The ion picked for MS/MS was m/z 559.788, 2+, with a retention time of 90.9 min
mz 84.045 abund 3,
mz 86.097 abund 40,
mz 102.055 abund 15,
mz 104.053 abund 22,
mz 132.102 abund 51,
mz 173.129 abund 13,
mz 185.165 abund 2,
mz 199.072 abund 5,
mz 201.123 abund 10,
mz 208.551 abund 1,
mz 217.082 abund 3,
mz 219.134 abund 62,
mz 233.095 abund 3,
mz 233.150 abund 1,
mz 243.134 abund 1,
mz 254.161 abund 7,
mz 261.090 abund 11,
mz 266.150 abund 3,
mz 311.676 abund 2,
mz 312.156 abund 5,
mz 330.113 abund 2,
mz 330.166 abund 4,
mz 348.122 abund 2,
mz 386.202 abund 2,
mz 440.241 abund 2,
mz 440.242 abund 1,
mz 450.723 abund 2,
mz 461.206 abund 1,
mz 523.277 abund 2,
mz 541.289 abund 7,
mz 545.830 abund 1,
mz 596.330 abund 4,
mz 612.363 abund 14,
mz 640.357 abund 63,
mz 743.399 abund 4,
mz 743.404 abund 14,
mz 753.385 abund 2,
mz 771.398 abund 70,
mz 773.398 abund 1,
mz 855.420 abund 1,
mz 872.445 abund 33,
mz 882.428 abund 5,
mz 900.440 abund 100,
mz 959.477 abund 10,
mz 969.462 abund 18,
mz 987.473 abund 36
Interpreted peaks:
132.102	y1
219.134	y2
254.161	b2
440.241	b3
541.289	b4
640.357	b5
771.398	b6
386.202	b6^2
900.440	b7
450.723	b7^2
987.473	b8
201.123	y2-18
330.166	y3-18
461.206	y4-18
523.277	b4-18
311.676	b5-18^2
753.385	b6-18
882.428	b7-18
969.462	b8-18
612.363	a5
743.404	a6
872.445	a7
959.477	a8
199.072	int. ES-18
217.082	int. ES
233.095	int. ME-28
261.090	int. ME
330.113	int. MES-18
348.122	int. MES
84.045	immonium E-18
86.097	immonium L/I
102.055	immonium E
104.053	immonium M
Proposed sequence: RPWTVMESL
Est. probability: 99%
Runners-up: none close
Modified residues: none; Explained intensity: 94%; Bonds covered: 7 of 8; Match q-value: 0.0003; Source protein: Cytoplasmic dynein 1 light intermediate chain 2 (DYNC1LI2, O43237); Order taken from the database: R1-P2

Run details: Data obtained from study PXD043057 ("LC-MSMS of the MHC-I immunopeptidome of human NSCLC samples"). Source species: Homo sapiens. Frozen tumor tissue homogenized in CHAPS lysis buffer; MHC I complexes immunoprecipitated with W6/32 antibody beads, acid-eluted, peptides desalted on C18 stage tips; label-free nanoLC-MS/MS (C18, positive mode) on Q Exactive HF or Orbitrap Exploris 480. Sample details: material: lung tumor tissue; clinical group: non-small cell lung carcinoma; extract: MHC class I immunoprecipitation (W6/32), eluted peptides. The samples were not digested with a protease.